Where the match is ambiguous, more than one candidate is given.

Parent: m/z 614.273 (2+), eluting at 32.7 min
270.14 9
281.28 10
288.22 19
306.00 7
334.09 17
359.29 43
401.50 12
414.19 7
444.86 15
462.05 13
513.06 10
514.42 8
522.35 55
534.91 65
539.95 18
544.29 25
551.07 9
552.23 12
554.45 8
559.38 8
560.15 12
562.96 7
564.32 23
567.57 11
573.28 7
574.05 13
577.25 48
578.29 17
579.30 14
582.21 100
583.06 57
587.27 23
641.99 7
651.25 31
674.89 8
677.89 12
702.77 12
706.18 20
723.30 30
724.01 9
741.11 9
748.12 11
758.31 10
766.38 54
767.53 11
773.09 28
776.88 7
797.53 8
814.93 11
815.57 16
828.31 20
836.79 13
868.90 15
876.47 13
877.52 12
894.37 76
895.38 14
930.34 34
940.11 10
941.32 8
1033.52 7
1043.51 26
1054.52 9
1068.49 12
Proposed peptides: {"[Carbamidomethyl]-M[Oxidation]EQDEYALR": "70%"}
Neutral mass: 1226.531 Da
Peak identities:
m/z 894.37: y7
m/z 522.35: y4
m/z 766.38: y6
m/z 577.25: b4
m/z 359.29: y3
m/z 651.25: y5
m/z 706.18: b5
m/z 288.22: y2
m/z 578.29: b4 M+1
m/z 334.09: b2
m/z 895.38: y7 M+1
m/z 462.05: b3
m/z 560.15: b4-NH3
m/z 767.53: y6 M+1
m/z 270.14: y2-H2O
m/z 306.00: a2

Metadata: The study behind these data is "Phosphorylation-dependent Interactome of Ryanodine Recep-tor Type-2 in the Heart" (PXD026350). Sample species: Mus musculus. Sample details: material: heart ventricle lysate. Proteolytic enzyme: trypsin. Instrument: LTQ Orbitrap Discovery (fragmentation by CID). Fragment masses are of low resolution, good to about 0.5 m/z.